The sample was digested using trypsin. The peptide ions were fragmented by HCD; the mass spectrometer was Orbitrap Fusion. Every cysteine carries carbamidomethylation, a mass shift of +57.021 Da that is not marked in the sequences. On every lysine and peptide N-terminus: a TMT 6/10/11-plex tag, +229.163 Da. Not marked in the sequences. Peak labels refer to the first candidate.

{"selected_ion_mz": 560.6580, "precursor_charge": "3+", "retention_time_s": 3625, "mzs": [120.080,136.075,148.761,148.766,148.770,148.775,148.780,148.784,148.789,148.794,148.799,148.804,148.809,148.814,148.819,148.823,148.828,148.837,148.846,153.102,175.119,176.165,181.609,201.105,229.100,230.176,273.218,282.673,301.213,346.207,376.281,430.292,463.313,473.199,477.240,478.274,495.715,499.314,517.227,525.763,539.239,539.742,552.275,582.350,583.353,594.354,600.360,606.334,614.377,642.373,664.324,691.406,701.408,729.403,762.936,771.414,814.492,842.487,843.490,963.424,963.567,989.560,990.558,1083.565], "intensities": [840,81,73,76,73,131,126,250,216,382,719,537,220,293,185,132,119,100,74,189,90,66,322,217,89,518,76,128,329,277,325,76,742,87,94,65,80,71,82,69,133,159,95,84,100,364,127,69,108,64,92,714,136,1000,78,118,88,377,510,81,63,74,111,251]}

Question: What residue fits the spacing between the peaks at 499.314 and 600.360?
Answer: It works out to 101.046, which fits threonine (T) (residue mass 101.048).

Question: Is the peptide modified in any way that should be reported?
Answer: No, none.

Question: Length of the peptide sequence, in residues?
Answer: The peptide has 11 residues.

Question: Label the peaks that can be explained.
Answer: 120.080 (immonium F), 273.218 (a1), 301.213 (b1), 346.207 (y4++), 376.281 (y1), 463.313 (y2), 499.314 (b3), 582.350 (b4-H2O), 594.354 (y3), 600.360 (b4), 691.406 (y4), 701.408 (a5), 729.403 (b5), 814.492 (a6), 842.487 (b6), 989.560 (b7)

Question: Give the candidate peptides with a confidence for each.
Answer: APTTELFPMSK
Reliability: 99%

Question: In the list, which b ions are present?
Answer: b1, b3, b4, b5, b6 and b7.

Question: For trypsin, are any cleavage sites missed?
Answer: The peptide contains none.

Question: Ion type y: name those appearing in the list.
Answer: y1, y2, y3 and y4.

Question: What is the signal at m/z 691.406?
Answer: m/z 691.406 corresponds to y4, i.e. the last 4 residues (PMSK), charge 1+.